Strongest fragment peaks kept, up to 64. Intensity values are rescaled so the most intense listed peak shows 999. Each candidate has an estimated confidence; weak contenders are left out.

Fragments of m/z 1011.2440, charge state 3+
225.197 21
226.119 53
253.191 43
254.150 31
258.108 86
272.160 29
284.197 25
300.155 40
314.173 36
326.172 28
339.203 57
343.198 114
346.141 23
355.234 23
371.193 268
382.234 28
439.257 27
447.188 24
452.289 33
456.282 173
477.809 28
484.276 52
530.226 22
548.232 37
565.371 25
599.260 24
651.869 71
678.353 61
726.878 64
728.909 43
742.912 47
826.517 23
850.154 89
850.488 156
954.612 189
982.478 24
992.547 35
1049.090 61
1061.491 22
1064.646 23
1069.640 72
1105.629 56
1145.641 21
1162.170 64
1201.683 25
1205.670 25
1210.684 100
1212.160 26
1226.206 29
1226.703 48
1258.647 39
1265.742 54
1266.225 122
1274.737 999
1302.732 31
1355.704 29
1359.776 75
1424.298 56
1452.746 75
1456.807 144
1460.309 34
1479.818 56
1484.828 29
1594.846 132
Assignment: IAEGIPQLLIVLTADRSGDDVRGPSVVLK - 90%
Modifications: none
Chemical formula: C134H231N37O42
Error: +0.8 ppm
Matched intensity: 64%
Bond coverage: 12 of 28
Observed mass: 3030.710 Da
Identified fragments:
954.612	y9
477.809	y9 2+
1069.640	y10
1484.828	y14
742.912	y14 2+
992.547	y19 2+
1049.090	y20 2+
1105.629	y21 2+
1162.170	y22 2+
1226.206	y23 2+
1274.737	y24 2+
1359.776	y26 2+
1424.298	y27 2+
314.173	b3
371.193	b4
484.276	b5
1265.742	y24-H2O 2+
1266.225	y24-NH3 2+
343.198	a4
456.282	a5
226.119	int(PQ)
258.108	int(AEG)
300.155	int(EGI)
339.203	int(IPQ)
355.234	int(QLL)
452.289	int(IPQL)
565.371	int(PQLLI)
1226.703	y23 2+ isotope

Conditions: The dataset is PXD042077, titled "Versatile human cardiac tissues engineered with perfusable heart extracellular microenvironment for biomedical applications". The sample was obtained from Sus scrofa domesticus. The sample: material: decellularized heart extracellular matrix hydrogel. The proteins had been digested by trypsin. Tandem mass spectra were obtained on Q Exactive HF by means of HCD fragmentation.